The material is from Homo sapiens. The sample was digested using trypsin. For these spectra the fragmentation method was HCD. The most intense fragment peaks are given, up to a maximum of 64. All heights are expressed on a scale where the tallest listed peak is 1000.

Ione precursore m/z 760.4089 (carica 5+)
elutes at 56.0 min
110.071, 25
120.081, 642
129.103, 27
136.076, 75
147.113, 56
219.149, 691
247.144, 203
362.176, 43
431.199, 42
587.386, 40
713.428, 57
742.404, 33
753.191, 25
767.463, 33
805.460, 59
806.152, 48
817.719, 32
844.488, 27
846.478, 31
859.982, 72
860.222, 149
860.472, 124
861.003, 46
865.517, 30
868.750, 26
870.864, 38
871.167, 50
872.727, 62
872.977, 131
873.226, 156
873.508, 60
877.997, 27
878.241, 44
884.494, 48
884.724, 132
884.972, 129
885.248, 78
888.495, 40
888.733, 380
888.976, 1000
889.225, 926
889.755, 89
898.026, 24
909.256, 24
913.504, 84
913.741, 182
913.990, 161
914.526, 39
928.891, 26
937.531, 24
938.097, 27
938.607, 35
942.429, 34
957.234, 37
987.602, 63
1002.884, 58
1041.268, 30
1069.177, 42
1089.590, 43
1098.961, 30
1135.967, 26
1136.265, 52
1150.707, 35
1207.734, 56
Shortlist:
* FVDGLM[+15.9949]IHSGDPVNYYVDTAVRHVLLRQGVLGIK, tentative, 60%
* another sequence or form, tentative, 40%
Neutral mass: 3797.008 Da
Marked peaks:
110.071	H immonium
120.081	F immonium
129.103	y1-H2O
136.076	Y immonium
147.113	y1
219.149	a2
247.144	b2
805.460	y21+++
987.602	y18++
1002.884	y27+++
1089.590	y29+++